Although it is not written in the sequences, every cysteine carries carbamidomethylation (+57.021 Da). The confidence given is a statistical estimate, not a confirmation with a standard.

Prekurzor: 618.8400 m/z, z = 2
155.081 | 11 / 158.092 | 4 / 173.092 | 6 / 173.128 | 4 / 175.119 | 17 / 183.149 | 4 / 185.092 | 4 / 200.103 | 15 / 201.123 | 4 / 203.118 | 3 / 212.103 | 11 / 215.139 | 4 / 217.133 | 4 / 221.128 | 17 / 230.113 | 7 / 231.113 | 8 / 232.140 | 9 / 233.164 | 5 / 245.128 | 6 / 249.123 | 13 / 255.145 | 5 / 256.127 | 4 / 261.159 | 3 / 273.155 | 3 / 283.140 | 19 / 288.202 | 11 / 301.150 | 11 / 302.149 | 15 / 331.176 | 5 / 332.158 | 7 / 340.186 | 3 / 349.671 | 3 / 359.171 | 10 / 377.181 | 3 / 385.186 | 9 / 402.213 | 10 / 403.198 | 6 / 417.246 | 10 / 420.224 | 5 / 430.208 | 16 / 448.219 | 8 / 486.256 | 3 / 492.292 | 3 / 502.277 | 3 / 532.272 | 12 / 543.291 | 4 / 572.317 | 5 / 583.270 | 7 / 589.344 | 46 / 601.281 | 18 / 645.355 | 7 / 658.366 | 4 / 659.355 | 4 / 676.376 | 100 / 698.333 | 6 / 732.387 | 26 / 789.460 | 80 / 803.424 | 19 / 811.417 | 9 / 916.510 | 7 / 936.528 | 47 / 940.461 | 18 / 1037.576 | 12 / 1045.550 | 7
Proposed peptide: AGATFISPFIGR
Conf.: firm, 99%
Other candidates: none close
Error: -0.7 ppm | Matched intensity: 68% | Protein: Probable transaldolase (tal, Q5LNS5) | Position in protein: 121-132 | Protein's organism: Ruegeria pomeroyi | Neutral mass: 1235.665 Da | Residues the ladder does not order: A1-A3, F9-I10
Identified fragments:
m/z 155.08: internal AT-H2O
m/z 158.09: y1-NH3
m/z 173.09: internal AT
m/z 173.13: internal IS-CO
m/z 175.12: y1
m/z 185.09: internal SP
m/z 200.10: b3
m/z 201.12: internal IS
m/z 212.10: internal GAT-H2O
m/z 217.13: internal PF-CO
m/z 221.13: internal TF-CO
m/z 230.11: internal GAT
m/z 231.11: internal TF-H2O
m/z 232.14: y2
m/z 233.16: internal FI-CO
m/z 245.13: internal PF
m/z 249.12: internal TF
m/z 261.16: internal FI
m/z 273.16: a4
m/z 283.14: b4-H2O
m/z 301.15: b4
m/z 332.16: internal SPF
m/z 377.18: internal GATF
m/z 420.22: a5
m/z 430.21: b5-H2O
m/z 448.22: b5
m/z 492.29: y4
m/z 543.29: b6-H2O
m/z 572.32: y5-NH3
m/z 589.34: y5
m/z 658.37: y6-H2O
m/z 659.36: y6-NH3
m/z 676.38: y6
m/z 789.46: y7
m/z 936.53: y8
m/z 1037.58: y9
Likely interfering peptide: KEDLDPIEIASIDEIR, charge 3, m/z 619.32; its peaks: y2 288.20, y3 417.25, b4 486.26, y4 532.27, b5 601.28, y5 645.36, b6 698.33, y6 732.39, y7 803.42, b7 811.42, y8 916.51, b8 940.46, y9 1045.55

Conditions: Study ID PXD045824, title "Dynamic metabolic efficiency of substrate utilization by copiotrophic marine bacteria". Organisms in this study: Alteromonas macleodii and Ruegeria pomeroyi DSS-3. Recorded for this sample: strain: DSS-3; material: cells; medium: acetate. Proteolysis was carried out with trypsin. The measurements were made on Orbitrap Fusion.